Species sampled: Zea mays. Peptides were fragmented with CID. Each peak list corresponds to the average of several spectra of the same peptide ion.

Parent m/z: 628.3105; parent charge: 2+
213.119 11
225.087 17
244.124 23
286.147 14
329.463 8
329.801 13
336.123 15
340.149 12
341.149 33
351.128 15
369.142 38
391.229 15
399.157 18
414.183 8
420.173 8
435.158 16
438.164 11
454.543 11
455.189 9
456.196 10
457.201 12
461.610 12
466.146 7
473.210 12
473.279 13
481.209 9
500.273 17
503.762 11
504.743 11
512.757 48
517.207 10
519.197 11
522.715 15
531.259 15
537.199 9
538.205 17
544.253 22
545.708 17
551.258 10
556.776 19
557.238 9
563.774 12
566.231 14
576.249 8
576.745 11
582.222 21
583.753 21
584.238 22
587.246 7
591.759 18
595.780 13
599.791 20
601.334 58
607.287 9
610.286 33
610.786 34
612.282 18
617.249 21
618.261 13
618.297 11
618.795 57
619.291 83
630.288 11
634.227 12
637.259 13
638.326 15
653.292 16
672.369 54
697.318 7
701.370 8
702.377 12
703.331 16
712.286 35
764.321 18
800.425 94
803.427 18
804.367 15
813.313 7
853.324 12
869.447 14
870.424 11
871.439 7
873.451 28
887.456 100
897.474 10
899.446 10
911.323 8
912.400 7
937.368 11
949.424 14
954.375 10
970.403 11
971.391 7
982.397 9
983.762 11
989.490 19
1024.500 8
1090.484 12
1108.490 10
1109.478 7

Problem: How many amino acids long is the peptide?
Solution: Length: 13 residues.

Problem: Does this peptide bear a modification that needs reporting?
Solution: No, none.

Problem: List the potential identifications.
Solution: GSSHSQAGAQAVR (0.99)

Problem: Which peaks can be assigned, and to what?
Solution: 887.456 = y9; 800.425 = y8; 619.291 = prec-H2O 2+; 601.334 = y6; 672.369 = y7; 512.757 = y10 2+; 369.142 = b4; 712.286 = b8; 341.149 = a4; 584.238 = b6; 599.791 = y12 2+; 399.157 = int. SSHS; 351.128 = b4-H2O; 869.447 = y9-H2O; 566.231 = b6-H2O; 637.259 = b7-H2O; 473.279 = y4; 438.164 = b5-H2O; 870.424 = y9-NH3; 503.762 = y10-H2O 2+; 456.196 = b10 2+; 982.397 = b11; 1024.500 = y10; 871.439 = y9-NH3 iso1

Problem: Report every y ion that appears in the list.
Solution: y4, y6, y7, y8, y9, y10 and y12.

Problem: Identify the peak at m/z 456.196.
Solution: m/z 456.196 is assigned as b10 2+, that is, the first 10 residues (GSSHSQAGAQ), charge 2+.

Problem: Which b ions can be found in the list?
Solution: b4, b6, b8, b10 and b11.

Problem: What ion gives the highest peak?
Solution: It is y9 at m/z 887.456: the last 9 residues (SQAGAQAVR), charge 1+.